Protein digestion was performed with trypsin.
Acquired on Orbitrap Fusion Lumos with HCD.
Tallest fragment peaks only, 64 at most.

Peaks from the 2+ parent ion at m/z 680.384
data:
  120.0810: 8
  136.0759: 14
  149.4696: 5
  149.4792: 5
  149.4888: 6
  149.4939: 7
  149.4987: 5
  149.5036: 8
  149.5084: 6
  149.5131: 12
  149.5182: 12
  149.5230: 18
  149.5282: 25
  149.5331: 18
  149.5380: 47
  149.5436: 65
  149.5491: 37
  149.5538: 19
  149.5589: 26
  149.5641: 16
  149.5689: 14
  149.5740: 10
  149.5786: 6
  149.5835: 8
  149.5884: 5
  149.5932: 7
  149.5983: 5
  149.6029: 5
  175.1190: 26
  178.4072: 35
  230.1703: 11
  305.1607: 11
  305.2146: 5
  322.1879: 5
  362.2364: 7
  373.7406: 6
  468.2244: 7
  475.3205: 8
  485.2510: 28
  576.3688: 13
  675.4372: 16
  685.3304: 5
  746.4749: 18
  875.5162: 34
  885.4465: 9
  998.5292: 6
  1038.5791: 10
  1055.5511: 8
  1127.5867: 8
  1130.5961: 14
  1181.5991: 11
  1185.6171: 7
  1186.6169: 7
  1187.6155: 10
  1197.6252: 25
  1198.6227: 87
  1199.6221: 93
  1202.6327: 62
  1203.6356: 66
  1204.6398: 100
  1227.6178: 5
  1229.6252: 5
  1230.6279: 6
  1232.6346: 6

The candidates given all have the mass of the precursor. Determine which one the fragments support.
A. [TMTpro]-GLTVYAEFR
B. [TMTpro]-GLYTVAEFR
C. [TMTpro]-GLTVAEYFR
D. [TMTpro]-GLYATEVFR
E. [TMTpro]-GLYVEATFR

C; [TMTpro]-GLTVAEYFR.

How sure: 0.99
Fragment assignments: 120.0810 Imm-F, 136.0759 Imm-Y, 175.1190 y_1, 305.1607 y_2-NH3, 305.2146 intact tag, 322.1879 y_2, 362.2364 b_1, 468.2244 y_3-NH3, 475.3205 b_2, 485.2510 y_3, 576.3688 b_3, 675.4372 b_4, 685.3304 y_5, 746.4749 b_5, 875.5162 b_6, 885.4465 y_7, 998.5292 y_8, 1038.5791 b_7